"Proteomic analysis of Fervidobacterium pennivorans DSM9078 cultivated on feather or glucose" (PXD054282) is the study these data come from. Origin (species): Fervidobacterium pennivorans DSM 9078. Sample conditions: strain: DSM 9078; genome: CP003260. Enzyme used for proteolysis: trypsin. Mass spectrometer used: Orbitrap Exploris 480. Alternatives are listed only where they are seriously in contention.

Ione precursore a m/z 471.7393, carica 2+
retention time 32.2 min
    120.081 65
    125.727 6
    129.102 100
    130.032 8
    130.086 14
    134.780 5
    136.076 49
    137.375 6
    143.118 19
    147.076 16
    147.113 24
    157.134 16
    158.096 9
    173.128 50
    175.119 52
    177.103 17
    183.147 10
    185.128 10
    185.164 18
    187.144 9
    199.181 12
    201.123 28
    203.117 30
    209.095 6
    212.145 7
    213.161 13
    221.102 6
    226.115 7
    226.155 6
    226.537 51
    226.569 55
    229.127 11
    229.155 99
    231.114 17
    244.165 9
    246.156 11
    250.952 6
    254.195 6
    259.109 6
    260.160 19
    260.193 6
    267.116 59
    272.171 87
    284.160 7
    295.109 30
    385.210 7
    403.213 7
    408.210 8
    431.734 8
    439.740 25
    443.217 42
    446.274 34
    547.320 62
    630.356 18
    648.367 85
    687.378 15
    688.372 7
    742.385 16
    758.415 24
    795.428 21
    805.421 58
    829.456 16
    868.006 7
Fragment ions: 120.081 (immonium F), 175.119 (y(1)), 229.127 (y(2)-NH3), 231.114 (b(2)-CH4SO), 246.156 (y(2)), 267.116 (a(2)), 295.109 (b(2)), 439.740 (p-CH4SO(2+)), 446.274 (y(4)), 547.320 (y(5)), 630.356 (y(6)-H2O), 648.367 (y(6)), 795.428 (y(7))
Proposed peptide: M[+15.9949]FTTSIAR
Match confidence: almost certain
Mods: oxidation on M1 | Formula: C40H67N11O13S | Intensity explained: 31% | Bonds covered: 6 of 7 | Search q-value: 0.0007 | Protein match: Hydroxylamine reductase (hcp, H9UDV4) | Location: 213-220 | Protein's organism: Fervidobacterium pennivorans | Residues the ladder does not order: S5-I6